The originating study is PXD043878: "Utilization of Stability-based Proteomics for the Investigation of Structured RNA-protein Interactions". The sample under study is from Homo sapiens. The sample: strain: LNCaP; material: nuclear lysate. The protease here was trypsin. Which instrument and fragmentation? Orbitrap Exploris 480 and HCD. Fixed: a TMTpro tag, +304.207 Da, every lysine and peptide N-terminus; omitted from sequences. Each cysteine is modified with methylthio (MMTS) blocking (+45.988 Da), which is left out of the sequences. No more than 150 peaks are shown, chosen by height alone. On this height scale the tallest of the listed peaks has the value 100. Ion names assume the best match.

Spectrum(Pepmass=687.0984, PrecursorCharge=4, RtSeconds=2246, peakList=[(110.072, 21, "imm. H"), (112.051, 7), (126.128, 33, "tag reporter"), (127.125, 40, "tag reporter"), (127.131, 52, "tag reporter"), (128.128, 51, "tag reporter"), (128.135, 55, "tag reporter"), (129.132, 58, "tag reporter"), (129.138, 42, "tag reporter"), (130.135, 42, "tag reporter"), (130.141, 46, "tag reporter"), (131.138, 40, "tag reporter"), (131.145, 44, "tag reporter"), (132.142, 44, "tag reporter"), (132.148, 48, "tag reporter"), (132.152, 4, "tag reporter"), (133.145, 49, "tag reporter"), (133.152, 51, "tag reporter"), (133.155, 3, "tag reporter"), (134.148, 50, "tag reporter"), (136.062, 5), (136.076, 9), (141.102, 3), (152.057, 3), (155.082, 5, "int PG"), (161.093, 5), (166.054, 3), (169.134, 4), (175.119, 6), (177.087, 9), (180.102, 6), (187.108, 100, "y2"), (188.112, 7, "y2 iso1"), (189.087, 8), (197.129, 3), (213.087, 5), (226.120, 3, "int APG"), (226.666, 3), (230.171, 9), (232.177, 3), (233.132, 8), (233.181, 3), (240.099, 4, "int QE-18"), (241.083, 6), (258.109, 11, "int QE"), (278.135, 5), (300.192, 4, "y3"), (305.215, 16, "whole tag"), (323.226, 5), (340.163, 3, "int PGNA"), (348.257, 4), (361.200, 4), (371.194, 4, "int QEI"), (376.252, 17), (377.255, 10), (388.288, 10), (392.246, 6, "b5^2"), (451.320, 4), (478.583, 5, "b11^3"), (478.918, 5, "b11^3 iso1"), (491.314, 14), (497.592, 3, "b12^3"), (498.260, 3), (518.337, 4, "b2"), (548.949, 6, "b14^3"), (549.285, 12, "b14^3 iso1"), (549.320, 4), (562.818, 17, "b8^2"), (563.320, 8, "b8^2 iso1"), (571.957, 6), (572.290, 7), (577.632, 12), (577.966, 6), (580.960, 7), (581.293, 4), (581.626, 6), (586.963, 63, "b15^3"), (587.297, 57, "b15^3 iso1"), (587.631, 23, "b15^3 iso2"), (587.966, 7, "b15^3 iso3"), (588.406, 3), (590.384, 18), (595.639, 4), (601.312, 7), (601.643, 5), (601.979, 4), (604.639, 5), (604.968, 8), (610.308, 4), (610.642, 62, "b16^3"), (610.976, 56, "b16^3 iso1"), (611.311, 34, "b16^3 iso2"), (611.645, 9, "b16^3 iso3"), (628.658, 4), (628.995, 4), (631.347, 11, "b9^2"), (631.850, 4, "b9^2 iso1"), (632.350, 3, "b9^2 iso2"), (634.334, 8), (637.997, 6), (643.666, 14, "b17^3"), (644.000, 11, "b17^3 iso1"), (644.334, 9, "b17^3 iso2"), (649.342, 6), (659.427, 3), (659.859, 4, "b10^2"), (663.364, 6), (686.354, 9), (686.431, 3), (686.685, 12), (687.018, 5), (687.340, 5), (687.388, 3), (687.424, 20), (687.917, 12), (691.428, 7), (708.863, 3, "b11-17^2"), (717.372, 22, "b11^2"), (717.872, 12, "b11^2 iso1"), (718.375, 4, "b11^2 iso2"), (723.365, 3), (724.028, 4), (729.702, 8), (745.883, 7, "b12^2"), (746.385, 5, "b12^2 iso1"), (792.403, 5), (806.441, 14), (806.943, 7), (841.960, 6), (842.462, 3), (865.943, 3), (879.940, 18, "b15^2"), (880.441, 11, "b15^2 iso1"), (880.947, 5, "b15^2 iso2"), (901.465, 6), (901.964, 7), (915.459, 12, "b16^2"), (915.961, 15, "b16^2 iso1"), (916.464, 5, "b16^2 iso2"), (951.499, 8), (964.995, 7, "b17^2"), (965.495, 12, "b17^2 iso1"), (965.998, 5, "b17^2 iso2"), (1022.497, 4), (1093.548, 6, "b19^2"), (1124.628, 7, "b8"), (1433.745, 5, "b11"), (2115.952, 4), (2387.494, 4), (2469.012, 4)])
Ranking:
#1 GRPAPGFHHGDGPGNAVQEIM[Oxidation]IPA - 99%
Formula: C114[13C]7H186N34[15N]2O35S | Theoretical neutral mass: 2744.3778 Da | Error: -4.8 ppm | Share of listed intensity explained: 75% | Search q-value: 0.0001 | Protein: Far upstream element-binding protein 1 (FUBP1, Q96AE4) | Position in protein: 171-194 | Species: Homo sapiens | Precursor neutral mass: 2744.364 Da | Cleavage: one end was not made by the enzyme